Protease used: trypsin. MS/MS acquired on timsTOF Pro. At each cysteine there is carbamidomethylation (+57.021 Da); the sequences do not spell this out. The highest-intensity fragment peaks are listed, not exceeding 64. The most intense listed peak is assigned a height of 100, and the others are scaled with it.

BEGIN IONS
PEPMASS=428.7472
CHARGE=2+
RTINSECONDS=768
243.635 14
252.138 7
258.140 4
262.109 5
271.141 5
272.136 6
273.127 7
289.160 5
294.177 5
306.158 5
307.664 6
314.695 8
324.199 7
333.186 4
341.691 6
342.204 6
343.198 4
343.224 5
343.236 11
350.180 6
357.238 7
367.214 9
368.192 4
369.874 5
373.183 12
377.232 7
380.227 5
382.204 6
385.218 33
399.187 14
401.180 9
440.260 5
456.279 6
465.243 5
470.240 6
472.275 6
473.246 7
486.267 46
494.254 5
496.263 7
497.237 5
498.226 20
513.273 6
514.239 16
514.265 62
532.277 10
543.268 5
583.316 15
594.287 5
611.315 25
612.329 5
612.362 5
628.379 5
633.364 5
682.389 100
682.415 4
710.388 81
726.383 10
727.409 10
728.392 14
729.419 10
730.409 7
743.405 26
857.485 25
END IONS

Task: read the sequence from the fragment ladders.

At charge 2+, a precursor m/z of 428.7472 gives a neutral mass of 855.480 Da.

The y ions, taken from the C-terminus, build up from water plus a proton (19.018):
y? 343.236: +324.218 = residues left unassigned
y? 472.275: +129.039 = E
y? 628.379: +156.104 = R
y? 743.405: +115.026 = D
Gap between the last y ion and the whole peptide (MH+): 113.08 = L/I

b series from the N-terminal end, starting value H+ (1.007):
b? 385.218: +384.211 = residues left unassigned
b? 514.265: +129.047 = E
b? 611.315: +97.050 = P
b? 710.388: +99.073 = V
(MH+ - H2O) less the final b ion: 128.09 = K

We match the spectrum to LDREPVK, calculated mass 855.481 Da. These steps cannot tell L from I.

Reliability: 99%
Matched peaks: b5^2 at 306.158 | y5^2 at 314.695 | y3 at 343.236 | b3-18 at 367.214 | b3-17 at 368.192 | b3 at 385.218 | internal-DRE at 401.180 | y4 at 472.275 | a4 at 486.267 | b4-17 at 497.237 | b4 at 514.265 | a5 at 583.316 | b5-17 at 594.287 | b5 at 611.315 | y5 at 628.379 | a6 at 682.389 | b6 at 710.388 | y6-17 at 726.383 | y6 at 743.405